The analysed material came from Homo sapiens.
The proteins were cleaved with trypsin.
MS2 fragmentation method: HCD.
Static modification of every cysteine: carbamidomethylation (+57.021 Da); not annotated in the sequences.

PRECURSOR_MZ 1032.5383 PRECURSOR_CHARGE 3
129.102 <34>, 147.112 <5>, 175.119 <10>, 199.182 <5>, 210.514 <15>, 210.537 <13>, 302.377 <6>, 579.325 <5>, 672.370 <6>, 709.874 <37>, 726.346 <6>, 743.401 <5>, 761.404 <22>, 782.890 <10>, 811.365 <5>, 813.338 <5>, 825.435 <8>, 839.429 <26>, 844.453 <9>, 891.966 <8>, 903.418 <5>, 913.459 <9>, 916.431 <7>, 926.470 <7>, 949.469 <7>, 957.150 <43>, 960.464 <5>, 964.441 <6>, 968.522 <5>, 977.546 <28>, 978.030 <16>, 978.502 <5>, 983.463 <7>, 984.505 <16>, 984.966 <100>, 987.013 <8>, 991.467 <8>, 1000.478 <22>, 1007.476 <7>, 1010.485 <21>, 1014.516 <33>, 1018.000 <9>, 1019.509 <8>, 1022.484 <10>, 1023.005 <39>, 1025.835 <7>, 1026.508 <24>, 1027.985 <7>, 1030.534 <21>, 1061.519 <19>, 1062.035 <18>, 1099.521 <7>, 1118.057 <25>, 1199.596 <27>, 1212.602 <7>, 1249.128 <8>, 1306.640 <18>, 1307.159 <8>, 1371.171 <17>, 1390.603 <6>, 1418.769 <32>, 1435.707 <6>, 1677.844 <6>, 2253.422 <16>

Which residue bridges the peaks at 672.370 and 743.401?
Difference 71.031, in line with alanine (A) (residue mass 71.037).

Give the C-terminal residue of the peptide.
Arginine (R)

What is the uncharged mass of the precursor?
In daltons, 3094.593, from (m/z − 1.00728) × 3.

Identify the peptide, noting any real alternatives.
LIKEDVYLSHDHNIPYKWTAPEALSR
Probability correct: 99%

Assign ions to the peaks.
175.119 y1, 672.370 y6, 743.401 y7, 844.453 y8, 1030.534 y9, 1418.769 y12, 709.874 y12^2, 891.966 y15^2, 949.469 y16^2, 1018.000 y17^2, 1061.519 y18^2, 1118.057 y19^2, 1199.596 y20^2, 1249.128 y21^2, 1306.640 y22^2, 1371.171 y23^2, 957.150 y24^3, 782.890 b13^2, 1677.844 b14, 839.429 b14^2, 1212.602 b20^2, 199.182 a2